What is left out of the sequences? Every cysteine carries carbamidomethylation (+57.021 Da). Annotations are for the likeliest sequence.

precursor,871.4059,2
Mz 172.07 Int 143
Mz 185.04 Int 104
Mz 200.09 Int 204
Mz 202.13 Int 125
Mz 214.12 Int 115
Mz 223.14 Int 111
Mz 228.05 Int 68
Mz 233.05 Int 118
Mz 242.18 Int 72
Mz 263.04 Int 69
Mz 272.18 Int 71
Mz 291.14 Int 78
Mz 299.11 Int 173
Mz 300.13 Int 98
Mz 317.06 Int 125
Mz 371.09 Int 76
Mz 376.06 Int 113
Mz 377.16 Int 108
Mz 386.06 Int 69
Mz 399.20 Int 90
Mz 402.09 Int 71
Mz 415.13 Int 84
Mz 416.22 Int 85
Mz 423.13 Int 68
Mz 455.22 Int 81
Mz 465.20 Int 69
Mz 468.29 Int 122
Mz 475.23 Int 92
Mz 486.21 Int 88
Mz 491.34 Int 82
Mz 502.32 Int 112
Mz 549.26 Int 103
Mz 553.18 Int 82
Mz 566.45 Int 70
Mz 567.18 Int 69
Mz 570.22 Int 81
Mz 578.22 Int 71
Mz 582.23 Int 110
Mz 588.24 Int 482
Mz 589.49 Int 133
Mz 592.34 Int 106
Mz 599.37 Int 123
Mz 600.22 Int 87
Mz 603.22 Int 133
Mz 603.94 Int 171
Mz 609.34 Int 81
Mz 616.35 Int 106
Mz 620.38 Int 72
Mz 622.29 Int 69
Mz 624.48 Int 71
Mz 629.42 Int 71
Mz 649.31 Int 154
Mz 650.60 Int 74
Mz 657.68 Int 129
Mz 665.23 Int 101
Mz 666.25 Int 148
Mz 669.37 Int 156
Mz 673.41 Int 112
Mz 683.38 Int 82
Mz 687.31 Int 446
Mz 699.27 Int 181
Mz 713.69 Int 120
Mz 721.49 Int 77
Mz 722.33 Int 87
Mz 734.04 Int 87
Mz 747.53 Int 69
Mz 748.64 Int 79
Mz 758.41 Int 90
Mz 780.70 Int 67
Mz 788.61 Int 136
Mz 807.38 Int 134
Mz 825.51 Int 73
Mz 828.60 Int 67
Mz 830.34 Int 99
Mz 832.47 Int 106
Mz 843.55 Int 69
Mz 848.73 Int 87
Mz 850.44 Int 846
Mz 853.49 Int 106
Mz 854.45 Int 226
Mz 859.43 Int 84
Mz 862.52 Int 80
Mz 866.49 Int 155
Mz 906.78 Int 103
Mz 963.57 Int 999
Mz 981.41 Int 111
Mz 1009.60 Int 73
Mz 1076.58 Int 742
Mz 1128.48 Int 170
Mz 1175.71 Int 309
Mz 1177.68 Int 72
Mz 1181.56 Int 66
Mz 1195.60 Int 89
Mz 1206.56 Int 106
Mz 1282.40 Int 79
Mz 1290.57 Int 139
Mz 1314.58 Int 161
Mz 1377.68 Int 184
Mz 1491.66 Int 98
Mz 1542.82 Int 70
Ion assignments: 185.04 = y1, 371.09 = y3, 588.24 = y5, 687.31 = y6, 850.44 = y7, 963.57 = y8, 1076.58 = y9, 1175.71 = y10, 1290.57 = y11, 1377.68 = y12, 1491.66 = y13, 567.18 = b5, 666.25 = b6, 570.22 = y5-H2O, 233.05 = b2-H2O, 549.26 = b5-H2O, 649.31 = b6-NH3, 223.14 = a2, 862.52 = p-H2O++
Top candidate: YSNSDVIIYVGCGER[+10.0083] [99%]
Calculated monoisotopic mass: 1740.8017 Da | Precursor mass error: -2.5 ppm | Matched intensity: 39% | Source protein: V-type proton ATPase catalytic subunit A (ATP6V1A, P38606) | Location: 266-280 | Protein's organism: Homo sapiens | Order taken from the database: Y1-S2, G11-C12, G13-E14

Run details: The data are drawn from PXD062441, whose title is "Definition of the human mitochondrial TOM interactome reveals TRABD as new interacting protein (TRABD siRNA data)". Sample organism: Homo sapiens. Conditions of this sample: strain: HEK293 Flp-In T-REx; material: whole cell lysate; medium: SILAC DMEM high glucose with 10% dialyzed FBS; time: 72 h after siRNA transfection; silac mix: TRABD siRNA versus non-targeting siRNA. Digestion protease: trypsin. Instrument: Orbitrap Ascend, HCD. Fragment masses are of low resolution, good to about 0.5 m/z.